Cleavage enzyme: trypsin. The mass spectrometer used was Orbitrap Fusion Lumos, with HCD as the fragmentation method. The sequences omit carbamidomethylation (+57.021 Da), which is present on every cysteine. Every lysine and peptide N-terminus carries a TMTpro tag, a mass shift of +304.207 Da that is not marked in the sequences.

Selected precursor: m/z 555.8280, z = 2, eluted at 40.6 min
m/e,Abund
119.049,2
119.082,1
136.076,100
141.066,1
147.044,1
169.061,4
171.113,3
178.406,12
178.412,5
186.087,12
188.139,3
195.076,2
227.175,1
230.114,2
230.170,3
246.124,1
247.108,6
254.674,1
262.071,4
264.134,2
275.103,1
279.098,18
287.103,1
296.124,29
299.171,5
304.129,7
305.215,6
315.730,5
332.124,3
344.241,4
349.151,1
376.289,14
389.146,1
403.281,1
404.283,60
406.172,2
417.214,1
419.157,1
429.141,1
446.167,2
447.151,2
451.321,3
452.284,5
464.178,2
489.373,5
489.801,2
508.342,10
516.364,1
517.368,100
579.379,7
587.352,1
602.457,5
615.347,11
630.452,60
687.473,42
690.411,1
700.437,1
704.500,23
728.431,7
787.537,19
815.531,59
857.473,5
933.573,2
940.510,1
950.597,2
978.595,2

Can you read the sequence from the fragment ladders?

The precursor appears at m/z 555.8280 with charge 2+; its neutral mass is 1109.641 Da.

b ladder, read from the N-terminal end, beginning with a proton (1.007):
b1 404.283: +403.276 = V with the terminal +304.21
b2 517.368: +113.085 = L/I
b3 630.452: +113.084 = L/I
b4 687.473: +57.021 = G
b5 815.531: +128.058 = Q
b6 978.595: +163.064 = Y
Beyond the last b ion, up to the whole peptide (MH+, less water): 114.04 = N

The matching sequence is VILGQYN, which has a calculated mass of 1109.641 Da. Caveat: nothing in these steps tells L from I.

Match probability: 98%
Marked peaks:
296.12 y2+
404.28 b1+
517.37 b2+
630.45 b3+
687.47 b4+
815.53 b5+
978.60 b6+
279.10 y2-NH3+
406.17 y3-H2O+
464.18 y4-NH3+
376.29 a1+
489.37 a2+
602.46 a3+
787.54 a5+
950.60 a6+
171.11 int. LG
186.09 int. GQ
227.18 int. IL
299.17 int. LGQ
349.15 int. GQY
136.08 Imm-Y
305.22 whole tag